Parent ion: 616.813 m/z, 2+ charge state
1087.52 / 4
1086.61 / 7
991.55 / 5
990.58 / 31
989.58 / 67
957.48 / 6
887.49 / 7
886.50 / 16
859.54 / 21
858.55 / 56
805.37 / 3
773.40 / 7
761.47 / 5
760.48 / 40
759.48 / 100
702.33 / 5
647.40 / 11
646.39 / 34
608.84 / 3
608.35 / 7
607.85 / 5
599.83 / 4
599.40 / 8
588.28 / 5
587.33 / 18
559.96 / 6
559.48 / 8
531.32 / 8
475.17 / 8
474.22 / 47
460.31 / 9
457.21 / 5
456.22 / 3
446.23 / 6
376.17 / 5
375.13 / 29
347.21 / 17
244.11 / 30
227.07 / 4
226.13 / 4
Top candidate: DQMVLDALAEK
Probability correct: 0.99
Bond coverage: 10 of 10
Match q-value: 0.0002
Protein match: Trigger factor (tig, B7GSV7)
Position in protein: 341-351
Species: Bifidobacterium longum
Measured neutral mass: 1231.611 Da
Order not shown by the fragments: none
Fragment matches: {"b2-H2O": 226.13, "b2-NH3": 227.07, "b2": 244.11, "y3 or a3": 347.21, "b3": 375.13, "b3 isotope": 376.17, "a4": 446.23, "b4-H2O": 456.22, "b4-NH3": 457.21, "y4": 460.31, "b4": 474.22, "b4 isotope": 475.17, "y5": 531.32, "y10++": 559.48, "b5": 587.33, "b5 isotope": 588.28, "parent-H2O++": 607.85, "y6": 646.39, "y6 isotope": 647.40, "b6": 702.33, "y7": 759.48, "y7 isotope": 760.48, "b7": 773.40, "y8": 858.55, "y8 isotope": 859.54, "b8": 886.50, "b8 isotope": 887.49, "b9": 957.48, "y9": 989.58, "y9 isotope": 990.58, "b10": 1086.61, "b10 isotope": 1087.52}

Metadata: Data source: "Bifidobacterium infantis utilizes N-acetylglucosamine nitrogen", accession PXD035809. The study covers Bifidobacterium longum subsp. infantis and Bifidobacterium longum subsp. infantis ATCC 15697 = JCM 1222 = DSM 20088. The sample: strain: ATCC 15697 (UMA 272); material: cells; medium: modified MRS with L-cysteine 0.03% only; time: mid-exponential phase. Protease for the digest: trypsin. Spectra were acquired on Orbitrap Fusion. The fragment scans are low resolution (about ±0.5 m/z).